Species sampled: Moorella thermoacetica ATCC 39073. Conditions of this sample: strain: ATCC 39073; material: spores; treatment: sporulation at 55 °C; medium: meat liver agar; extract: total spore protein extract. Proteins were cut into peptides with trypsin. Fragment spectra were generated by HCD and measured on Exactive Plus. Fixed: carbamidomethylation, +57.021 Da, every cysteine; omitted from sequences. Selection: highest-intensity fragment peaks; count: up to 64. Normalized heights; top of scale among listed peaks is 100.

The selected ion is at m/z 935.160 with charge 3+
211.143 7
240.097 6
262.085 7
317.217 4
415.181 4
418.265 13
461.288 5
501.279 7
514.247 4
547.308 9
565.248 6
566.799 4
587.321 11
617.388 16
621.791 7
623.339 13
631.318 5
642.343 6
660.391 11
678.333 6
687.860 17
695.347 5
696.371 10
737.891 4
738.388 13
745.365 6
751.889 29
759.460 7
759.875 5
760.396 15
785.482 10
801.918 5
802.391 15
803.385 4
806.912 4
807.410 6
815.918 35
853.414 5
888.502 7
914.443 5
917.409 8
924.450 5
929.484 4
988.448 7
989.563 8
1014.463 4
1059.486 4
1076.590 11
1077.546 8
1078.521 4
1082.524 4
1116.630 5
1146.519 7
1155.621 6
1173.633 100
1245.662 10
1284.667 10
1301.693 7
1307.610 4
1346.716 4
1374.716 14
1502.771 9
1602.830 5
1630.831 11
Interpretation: LPIHRPAPSFEEQQPSTEVLETGIK
Estimated confidence: 99%
Elemental formula: C125H199N33O40
Intensity explained: 67%
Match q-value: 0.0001
Protein: ATP synthase subunit beta (atpD, Q2RFX9)
Position in protein: 108-132
Precursor neutral mass: 2802.458 Da
Fragment matches: [(317.217, "y3"), (418.265, "y4"), (547.308, "y5"), (660.391, "y6"), (759.460, "y7"), (888.502, "y8"), (1076.590, "y10"), (1173.633, "y11"), (587.321, "y11(2+)"), (1301.693, "y12"), (211.143, "b2"), (461.288, "b4"), (617.388, "b5"), (785.482, "b7"), (1116.630, "b10"), (1245.662, "b11"), (623.339, "b11(2+)"), (1374.716, "b12"), (687.860, "b12(2+)"), (1502.771, "b13"), (751.889, "b13(2+)"), (1630.831, "b14"), (815.918, "b14(2+)"), (1155.621, "y11-18"), (1284.667, "y12-17"), (642.343, "y12-18(2+)"), (806.912, "b14-18(2+)"), (807.410, "b14-17(2+)"), (1346.716, "a12"), (1602.830, "a14"), (929.484, "prec-17(3+)"), (415.181, "internal PSTE"), (514.247, "internal PSTEV")]